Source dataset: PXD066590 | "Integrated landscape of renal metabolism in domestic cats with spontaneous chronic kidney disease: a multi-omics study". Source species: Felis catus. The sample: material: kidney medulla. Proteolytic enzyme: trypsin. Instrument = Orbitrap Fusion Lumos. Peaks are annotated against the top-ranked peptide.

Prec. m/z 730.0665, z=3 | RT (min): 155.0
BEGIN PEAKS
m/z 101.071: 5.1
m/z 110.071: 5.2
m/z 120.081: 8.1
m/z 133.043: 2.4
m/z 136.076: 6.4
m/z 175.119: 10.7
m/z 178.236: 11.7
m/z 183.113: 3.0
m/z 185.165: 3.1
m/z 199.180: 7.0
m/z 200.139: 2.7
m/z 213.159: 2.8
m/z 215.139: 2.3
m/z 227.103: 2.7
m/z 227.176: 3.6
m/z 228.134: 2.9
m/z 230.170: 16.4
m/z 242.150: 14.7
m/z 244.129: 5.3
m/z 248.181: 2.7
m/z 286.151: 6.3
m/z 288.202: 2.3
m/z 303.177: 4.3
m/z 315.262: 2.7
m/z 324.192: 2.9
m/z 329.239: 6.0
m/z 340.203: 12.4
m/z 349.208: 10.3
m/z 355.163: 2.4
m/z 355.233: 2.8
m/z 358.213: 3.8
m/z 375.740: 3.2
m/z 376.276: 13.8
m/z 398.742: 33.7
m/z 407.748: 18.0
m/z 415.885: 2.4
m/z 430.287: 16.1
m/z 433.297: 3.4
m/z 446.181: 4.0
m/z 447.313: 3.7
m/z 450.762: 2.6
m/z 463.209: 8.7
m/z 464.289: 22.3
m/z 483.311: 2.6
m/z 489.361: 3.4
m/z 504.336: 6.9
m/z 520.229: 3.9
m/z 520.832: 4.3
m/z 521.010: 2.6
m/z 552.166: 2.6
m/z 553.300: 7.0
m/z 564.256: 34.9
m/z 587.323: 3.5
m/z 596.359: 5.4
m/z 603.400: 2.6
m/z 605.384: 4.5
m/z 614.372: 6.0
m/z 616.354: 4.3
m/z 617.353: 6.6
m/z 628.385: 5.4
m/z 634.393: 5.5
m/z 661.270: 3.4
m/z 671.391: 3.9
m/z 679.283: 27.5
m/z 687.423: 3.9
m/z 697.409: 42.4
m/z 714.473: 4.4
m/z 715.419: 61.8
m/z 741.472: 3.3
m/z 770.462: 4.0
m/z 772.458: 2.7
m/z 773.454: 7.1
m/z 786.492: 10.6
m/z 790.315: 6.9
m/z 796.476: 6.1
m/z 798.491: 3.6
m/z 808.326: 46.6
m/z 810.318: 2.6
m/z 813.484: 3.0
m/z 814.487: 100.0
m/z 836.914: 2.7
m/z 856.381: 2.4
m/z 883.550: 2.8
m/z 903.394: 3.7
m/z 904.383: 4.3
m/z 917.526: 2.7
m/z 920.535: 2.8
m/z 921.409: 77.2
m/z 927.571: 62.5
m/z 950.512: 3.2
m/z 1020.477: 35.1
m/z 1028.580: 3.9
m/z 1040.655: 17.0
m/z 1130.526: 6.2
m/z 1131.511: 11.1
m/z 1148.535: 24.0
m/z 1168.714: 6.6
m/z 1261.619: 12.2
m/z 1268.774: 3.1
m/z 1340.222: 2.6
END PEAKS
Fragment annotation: 814.487 [b6] | 921.409 [y7] | 927.571 [b7] | 715.419 [b5] | 808.326 [y6] | 697.409 [b5-H2O] | 1020.477 [y8] | 564.256 [y4] | 679.283 [y5] | 1148.535 [y9] | 1040.655 [b8] | 230.170 [whole tag] | 430.287 [b2] | 242.150 [int. LQ] | 1261.619 [y10] | 1131.511 [y9-NH3] | 175.119 [y1] | 786.492 [a6] | 463.209 [y3] | 199.180 [int. LL-CO] | 790.315 [y6-H2O] | 1168.714 [b9] | 286.151 [y2-NH3] | 1130.526 [y9-H2O] | 796.476 [b6-H2O] | 329.239 [b1] | 614.372 [b4] | 596.359 [b4-H2O] | 101.071 [Q immonium] | 303.177 [y2] | 904.383 [y7-NH3] | 446.181 [y3-NH3] | 687.423 [a5] | 903.394 [y7-H2O] | 227.176 [int. LL] | 661.270 [y5-H2O] | 185.165 [int. VL-CO] | 228.134 [int. QV] | 355.233 [int. LLQ] | 213.159 [int. VL] | 200.139 [int. QV-CO] | 133.043 [C(cam) immonium]
Rank 1: (tmt)-VTPSTVLLQVLEDTC(cam)QR
How sure: very strong, 99%
Mods: a TMT 6/10/11-plex tag on the N-terminus and carbamidomethylation on C15
Formula: C91[13C]4H163N24[15N]O31S
Precursor error: +0.2 ppm
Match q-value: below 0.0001
From protein: UBX domain-containing protein (ASPSCR1, A0ABI7Y2P0)
Position in protein: 26-42
Taxon: Felis catus
Order not fixed by the main ion series: P3-S4